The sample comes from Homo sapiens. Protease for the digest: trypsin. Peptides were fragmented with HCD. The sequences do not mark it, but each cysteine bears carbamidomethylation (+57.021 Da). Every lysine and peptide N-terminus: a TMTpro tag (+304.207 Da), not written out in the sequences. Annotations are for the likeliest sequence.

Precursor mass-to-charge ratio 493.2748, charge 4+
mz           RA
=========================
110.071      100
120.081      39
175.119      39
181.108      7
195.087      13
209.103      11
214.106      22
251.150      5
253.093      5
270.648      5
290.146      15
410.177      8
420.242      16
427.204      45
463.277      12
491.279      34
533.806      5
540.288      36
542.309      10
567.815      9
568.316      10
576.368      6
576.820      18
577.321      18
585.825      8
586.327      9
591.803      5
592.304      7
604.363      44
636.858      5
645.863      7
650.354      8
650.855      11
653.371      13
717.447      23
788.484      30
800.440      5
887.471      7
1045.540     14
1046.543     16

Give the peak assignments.
175.12 is y(1) +R, 290.15 is y(2) +D, 427.20 is y(3) +H, 214.11 is y(3)++, 540.29 is y(4) +L, 270.65 is y(4)++, 653.37 is y(5) +L, 800.44 is y(6) +F, 887.47 is y(7) +S, 1045.54 is y(9) +GT, 591.80 is y(10)++ +H, 420.24 is b(1) +D, 491.28 is b(2) +A, 604.36 is b(3) +L, 717.45 is b(4) +L, 788.48 is b(5) +A, 463.28 is b(6)++ +H, 542.31 is b(8)++ +GT, 585.83 is b(9)++ +S, 410.18 is y(3)-NH3, 576.82 is b(9)-H2O++, 650.35 is b(10)-H2O++, 576.37 is a(3), 181.11 is internal AH-CO, 195.09 is internal HG, 209.10 is internal AH, 251.15 is internal LH, 253.09 is internal HD, 110.07 is Imm-H, 120.08 is Imm-F, 577.32 is b(9)-H2O++ isotope, 586.33 is b(9)++ isotope, 592.30 is y(10)++ isotope, 650.86 is b(10)-H2O++ isotope, 1046.54 is y(9) isotope

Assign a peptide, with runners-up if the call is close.
  DALLAHGTSFLLHDR | secure, 99%

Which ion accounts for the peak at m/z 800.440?
m/z 800.440 corresponds to y(6), i.e. the last 6 residues (FLLHDR), charge 1+.

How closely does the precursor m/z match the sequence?
The calculated m/z equals 493.2749; accordingly, the error equals -0.3 ppm.

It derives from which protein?
DNA-directed RNA polymerase I subunit RPA2 (POLR1B, Q9H9Y6), residues 1043 to 1057.